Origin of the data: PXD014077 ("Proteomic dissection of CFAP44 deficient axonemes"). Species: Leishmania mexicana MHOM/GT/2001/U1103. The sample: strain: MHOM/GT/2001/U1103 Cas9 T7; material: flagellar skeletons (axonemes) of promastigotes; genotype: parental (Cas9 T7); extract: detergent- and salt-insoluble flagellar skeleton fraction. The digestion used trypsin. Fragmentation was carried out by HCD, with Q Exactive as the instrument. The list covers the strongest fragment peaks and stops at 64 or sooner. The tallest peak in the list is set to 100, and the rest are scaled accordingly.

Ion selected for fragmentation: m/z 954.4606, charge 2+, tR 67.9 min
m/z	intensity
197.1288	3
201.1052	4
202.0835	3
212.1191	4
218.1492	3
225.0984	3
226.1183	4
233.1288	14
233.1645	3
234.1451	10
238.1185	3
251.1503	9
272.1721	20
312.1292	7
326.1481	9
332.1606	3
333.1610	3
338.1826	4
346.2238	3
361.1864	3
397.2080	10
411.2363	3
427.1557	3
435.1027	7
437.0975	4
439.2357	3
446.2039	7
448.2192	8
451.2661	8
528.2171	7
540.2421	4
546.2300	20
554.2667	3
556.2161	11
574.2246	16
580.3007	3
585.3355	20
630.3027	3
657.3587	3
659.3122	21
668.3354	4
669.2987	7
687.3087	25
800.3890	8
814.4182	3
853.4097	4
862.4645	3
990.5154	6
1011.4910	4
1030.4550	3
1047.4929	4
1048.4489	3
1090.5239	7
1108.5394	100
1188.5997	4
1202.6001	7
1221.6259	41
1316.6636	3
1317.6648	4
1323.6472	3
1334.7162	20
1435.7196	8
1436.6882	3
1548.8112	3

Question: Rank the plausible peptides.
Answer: {"FDSSHLLPSAWSELYR": "90%"}

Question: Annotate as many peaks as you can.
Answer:
- 338.18: y2
- 451.27: y3
- 580.30: y4
- 853.41: y6
- 1011.49: y8
- 1108.54: y9
- 1221.63: y10
- 1334.72: y11
- 574.22: b5
- 687.31: b6
- 800.39: b7
- 1090.52: y9-H2O
- 1317.66: y11-NH3
- 814.42: y14-H2O^2
- 556.22: b5-H2O
- 669.30: b6-H2O
- 546.23: a5
- 659.31: a6
- 225.10: int. SH
- 251.15: int. HL
- 312.13: int. SSH
- 427.16: int. DSSH

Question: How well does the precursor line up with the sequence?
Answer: Calc. m/z 954.4680, error -7.7 ppm.

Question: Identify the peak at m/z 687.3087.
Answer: m/z 687.3087 is b6: the first 6 residues (FDSSHL), charge 1+.

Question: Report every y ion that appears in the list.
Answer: y2, y3, y4, y6, y8, y9, y10 and y11.